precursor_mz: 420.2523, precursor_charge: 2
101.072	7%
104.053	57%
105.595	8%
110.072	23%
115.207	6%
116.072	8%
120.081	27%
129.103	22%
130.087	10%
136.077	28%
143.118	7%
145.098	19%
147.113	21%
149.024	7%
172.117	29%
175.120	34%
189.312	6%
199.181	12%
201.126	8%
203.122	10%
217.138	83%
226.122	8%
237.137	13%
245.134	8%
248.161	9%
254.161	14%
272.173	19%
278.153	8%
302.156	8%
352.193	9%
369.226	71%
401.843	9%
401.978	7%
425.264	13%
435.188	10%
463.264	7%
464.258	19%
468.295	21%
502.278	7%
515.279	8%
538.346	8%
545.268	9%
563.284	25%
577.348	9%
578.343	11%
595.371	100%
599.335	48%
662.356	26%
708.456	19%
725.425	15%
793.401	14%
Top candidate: MIGILHR [0.99]
Calculated monoisotopic mass: 838.4847 Da | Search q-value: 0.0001 | Protein's organism: Saccharomyces cerevisiae | Order not fixed by the main ion series: L5-H6
Interpreted peaks:
m/z 175.12: y1
m/z 425.26: y3
m/z 538.35: y4
m/z 595.37: y5
m/z 708.46: y6
m/z 245.13: b2
m/z 302.16: b3
m/z 578.34: y5-NH3
m/z 217.14: a2
m/z 104.05: imm. M
m/z 110.07: imm. H
Another precursor seems to contribute: KPSSYVMVPRP/3 at m/z 420.90, with y1 116.07, y2 272.17, y3 369.23, y4 468.30, b5 563.28, y5 599.34, b6 662.36, b7 793.40

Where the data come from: The sample material stems from Saccharomyces cerevisiae. Experimental condition: material: mitochondria; genotype: wild type; method: Orbitrap Exploris 480, DDA positive mode. Proteolytic enzyme: trypsin. The method of fragmentation was HCD.